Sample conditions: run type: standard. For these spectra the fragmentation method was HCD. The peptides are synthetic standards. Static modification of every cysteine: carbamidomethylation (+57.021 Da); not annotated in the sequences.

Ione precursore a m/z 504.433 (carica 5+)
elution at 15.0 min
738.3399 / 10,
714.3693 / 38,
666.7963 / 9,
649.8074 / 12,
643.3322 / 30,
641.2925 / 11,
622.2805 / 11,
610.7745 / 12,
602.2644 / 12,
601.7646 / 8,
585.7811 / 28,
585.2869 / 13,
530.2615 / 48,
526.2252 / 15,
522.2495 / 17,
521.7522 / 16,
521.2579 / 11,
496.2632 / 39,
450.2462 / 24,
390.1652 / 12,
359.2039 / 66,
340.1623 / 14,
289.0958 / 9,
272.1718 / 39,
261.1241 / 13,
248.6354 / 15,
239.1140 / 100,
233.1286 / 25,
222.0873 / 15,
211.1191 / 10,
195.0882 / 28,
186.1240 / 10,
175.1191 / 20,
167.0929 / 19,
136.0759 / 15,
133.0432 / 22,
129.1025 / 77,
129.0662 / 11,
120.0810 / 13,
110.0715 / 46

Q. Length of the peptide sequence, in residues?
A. Number of residues: 21.

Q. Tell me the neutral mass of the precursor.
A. 2517.129 Da = 5 × (m/z − 1.00728).

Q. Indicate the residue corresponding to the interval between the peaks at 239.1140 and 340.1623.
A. The spacing comes out at 101.0483. That corresponds to threonine (T), residue mass 101.0477.

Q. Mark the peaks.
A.
175.1191: y1 +R
272.1718: y2 +P
359.2039: y3 +S
496.2632: y4 +H
248.6354: y4^2
643.3322: y5 +F
714.3693: y6 +A
450.2462: y8^2 +GK
530.2615: y9^2 +C
738.3399: y12^2 +CQQ
622.2805: y15^3 +PYE
239.1140: b2 +TH
340.1623: b3 +T
526.2252: b5 +GE
522.2495: b9^2
602.2644: b10^2 +C
521.2579: y9-18^2
521.7522: y9-17^2
585.2869: y10-18^2
585.7811: y10-17^2
649.8074: y11-17^2
211.1191: a2
186.1240: int(GK)
233.1286: int(PY-28)
261.1241: int(PY)
289.0958: int(CQ)
390.1652: int(PYE)
110.0715: imm H
120.0810: imm F
133.0432: imm C(cam)
136.0759: imm Y

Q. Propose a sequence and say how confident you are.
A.
* THTGEKPYECQQCGKAFHSPR - 99%

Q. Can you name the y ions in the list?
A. y1, y2, y3, y4, y5, y6, y8, y9, y12 and y15.

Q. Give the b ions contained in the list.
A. b2, b3, b5, b9 and b10.